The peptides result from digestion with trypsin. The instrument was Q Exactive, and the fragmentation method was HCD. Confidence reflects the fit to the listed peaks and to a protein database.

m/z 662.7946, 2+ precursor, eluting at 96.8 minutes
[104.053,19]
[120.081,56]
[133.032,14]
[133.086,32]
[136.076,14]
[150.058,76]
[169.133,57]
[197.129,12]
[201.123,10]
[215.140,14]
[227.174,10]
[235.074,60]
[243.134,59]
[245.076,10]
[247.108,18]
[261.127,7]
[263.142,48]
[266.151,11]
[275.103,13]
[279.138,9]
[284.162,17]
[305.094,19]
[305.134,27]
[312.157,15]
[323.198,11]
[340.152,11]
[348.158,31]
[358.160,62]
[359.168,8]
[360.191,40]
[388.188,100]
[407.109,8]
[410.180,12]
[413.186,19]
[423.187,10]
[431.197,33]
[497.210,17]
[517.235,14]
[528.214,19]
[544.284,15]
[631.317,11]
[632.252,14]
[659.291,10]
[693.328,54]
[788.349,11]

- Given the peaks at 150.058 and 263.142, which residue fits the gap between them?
  A difference of 113.084 is observed; it matches leucine or isoleucine (L/I), residue mass 113.084.

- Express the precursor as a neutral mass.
  1323.575 Da. Working: subtract the proton mass 1.00728 from the m/z, then multiply by 2.

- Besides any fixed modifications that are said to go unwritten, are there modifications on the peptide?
  Yes, the peptide is modified: cyclisation to pyroglutamate on the N-terminus and oxidation on M9.

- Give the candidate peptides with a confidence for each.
    [Gln->pyro-Glu]-QYLEDPVSM[Oxidation]IM, 98%

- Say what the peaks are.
  388.188 [b3+] | 150.058 [y1+] | 358.160 [internal LED] | 693.328 [y6+] | 263.142 [y2+] | 360.191 [a3+] | 431.197 [internal PVSM[Oxidation]] | 348.158 [internal SM[Oxidation]I] | 104.053 [immonium M] | 247.108 [a2+] | 284.162 [internal PVS] | 497.210 [y4+] | 312.157 [internal DPV] | 517.235 [b4+] | 632.252 [b5+] | 136.076 [immonium Y] | 275.103 [b2+] | 410.180 [y3+] | 340.152 [internal LED-H2O] | 266.151 [internal PVS-H2O]